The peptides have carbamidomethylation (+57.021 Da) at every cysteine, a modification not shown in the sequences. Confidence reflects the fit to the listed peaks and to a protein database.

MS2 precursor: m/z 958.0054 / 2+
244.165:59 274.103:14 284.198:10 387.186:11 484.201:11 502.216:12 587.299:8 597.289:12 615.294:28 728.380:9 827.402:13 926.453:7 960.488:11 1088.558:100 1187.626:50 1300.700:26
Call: LDSEGLLVGADGGSLSTVPK
Probability: 90%
Calculated monoisotopic mass: 1913.9946 Da
Error: +0.9 ppm
Measured neutral mass: 1913.996 Da
Labelled peaks: 244.165 y2, 274.103 internal-SEG, 284.198 internal-GLL, 387.186 internal-SEGL, 484.201 b5-H2O, 502.216 b5, 587.299 a6, 597.289 b6-H2O, 615.294 b6, 728.380 b7, 960.488 y10, 1088.558 y12, 1187.626 y13, 1300.700 y14

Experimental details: Species sampled: Microbacterium sp. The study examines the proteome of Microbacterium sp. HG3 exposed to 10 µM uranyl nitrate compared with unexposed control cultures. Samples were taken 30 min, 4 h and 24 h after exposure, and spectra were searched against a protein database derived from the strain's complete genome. Conditions of this sample: strain: HG3. The protease here was trypsin. Instrument: Q Exactive HF.